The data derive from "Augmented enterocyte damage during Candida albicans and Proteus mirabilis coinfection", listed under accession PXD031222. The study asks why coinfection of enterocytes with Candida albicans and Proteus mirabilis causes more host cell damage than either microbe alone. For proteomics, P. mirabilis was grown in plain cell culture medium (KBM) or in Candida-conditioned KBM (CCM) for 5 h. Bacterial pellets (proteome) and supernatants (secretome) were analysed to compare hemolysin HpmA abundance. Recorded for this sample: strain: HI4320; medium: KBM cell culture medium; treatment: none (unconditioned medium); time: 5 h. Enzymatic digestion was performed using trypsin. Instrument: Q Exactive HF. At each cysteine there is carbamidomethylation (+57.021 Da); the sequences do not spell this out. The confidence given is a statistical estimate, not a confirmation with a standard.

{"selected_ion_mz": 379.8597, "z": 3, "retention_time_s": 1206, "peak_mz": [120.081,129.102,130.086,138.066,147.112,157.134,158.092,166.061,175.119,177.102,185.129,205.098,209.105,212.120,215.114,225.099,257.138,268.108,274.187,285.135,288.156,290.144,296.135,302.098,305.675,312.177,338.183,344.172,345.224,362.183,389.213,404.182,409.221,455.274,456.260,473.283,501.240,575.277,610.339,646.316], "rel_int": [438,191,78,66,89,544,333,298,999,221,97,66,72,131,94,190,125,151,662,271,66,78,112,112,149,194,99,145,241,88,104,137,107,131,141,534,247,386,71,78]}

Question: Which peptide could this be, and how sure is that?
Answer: LSHALDPNDR - 99%

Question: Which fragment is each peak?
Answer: 158.092 is y1-NH3; 175.119 is y1; 290.144 is y2; 296.135 is int(SHA); 338.183 is b3; 404.182 is y3; 409.221 is b4; 501.240 is y4